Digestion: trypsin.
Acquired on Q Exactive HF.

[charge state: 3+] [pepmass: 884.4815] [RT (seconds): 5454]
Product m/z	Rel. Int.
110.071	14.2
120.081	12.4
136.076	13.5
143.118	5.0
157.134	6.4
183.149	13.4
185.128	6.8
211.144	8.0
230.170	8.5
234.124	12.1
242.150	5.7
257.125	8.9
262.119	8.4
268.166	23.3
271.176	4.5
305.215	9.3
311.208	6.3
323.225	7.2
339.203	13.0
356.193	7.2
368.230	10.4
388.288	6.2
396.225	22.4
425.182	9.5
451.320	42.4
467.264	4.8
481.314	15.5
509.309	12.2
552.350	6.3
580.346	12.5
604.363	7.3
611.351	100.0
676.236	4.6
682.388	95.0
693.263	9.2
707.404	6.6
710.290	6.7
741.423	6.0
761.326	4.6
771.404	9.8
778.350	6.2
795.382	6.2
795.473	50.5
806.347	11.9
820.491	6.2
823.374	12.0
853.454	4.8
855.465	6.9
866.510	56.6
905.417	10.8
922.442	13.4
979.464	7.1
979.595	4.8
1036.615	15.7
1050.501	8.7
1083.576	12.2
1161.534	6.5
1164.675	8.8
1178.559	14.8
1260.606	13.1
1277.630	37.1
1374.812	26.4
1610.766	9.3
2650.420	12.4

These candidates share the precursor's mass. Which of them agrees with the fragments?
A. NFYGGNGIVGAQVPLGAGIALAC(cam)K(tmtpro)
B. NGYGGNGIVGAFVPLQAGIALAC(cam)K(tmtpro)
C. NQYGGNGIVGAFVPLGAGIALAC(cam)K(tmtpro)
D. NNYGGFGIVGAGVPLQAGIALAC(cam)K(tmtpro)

A.

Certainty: 99%
Assignments:
- immonium F, 120.081
- immonium Y, 136.076
- internal-IA-CO, 157.134
- internal-PL-CO, 183.149
- internal-IA, 185.128
- internal-PL, 211.144
- a2, 234.124
- internal-LGA, 242.150
- internal-GAQ, 257.125
- b2, 262.119
- internal-PLG, 268.166
- whole tag, 305.215
- internal-PLGA, 339.203
- internal-VGAQ, 356.193
- internal-AQVP, 396.225
- b3, 425.182
- y1, 451.320
- internal-PLGAGI, 509.309
- y2, 611.351
- y3, 682.388
- b7-NH3, 693.263
- b7, 710.290
- a8, 795.382
- y4, 795.473
- b8-NH3, 806.347
- b8, 823.374
- y5, 866.510
- b9-NH3, 905.417
- b9, 922.442
- b10, 979.464
- y6, 979.595
- y7, 1036.615
- b11, 1050.501
- b12-NH3, 1161.534
- y9, 1164.675
- b12, 1178.559
- b13-NH3, 1260.606
- b13, 1277.630
- y11, 1374.812